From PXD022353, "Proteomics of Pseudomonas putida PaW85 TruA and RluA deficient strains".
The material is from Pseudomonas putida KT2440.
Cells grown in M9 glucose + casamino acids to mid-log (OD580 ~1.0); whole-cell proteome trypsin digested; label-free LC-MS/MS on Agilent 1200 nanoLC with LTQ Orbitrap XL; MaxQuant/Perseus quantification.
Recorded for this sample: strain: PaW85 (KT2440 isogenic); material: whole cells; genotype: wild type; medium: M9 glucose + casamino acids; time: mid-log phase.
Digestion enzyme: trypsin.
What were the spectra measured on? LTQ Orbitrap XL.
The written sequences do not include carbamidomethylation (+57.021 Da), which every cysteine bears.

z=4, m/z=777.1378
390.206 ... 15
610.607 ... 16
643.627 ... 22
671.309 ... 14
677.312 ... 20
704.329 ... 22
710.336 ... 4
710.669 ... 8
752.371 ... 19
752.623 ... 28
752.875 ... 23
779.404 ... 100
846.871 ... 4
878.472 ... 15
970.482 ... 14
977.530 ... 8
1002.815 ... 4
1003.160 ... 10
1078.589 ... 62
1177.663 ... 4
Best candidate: VPGDDAEFTRDLFEAQHVTVVPGSYLSR [90%]
Chemical formula: C138H209N37O45
Calculated mass: 3104.5203 Da
Precursor mass error: +0.6 ppm
Intensity explained: 79%
Backbone bonds with an ion: 7 of 27
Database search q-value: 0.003
From protein: N-succinyl-L,L-diaminopimelate aminotransferase alternative (dapC, Q88MI3)
Observed mass: 3104.522 Da
Residues whose order the peaks leave open: G3-H17, P22-R28
Annotation:
390.206 y7²⁺
643.627 b17³⁺
710.336 b19³⁺
710.669 b19³⁺ iso1
752.371 y27⁴⁺
752.623 y27⁴⁺ iso1
752.875 y27⁴⁺ iso2
779.404 y7
878.472 y8
970.482 y26³⁺
977.530 y9
1002.815 y27³⁺
1078.589 y10
1177.663 y11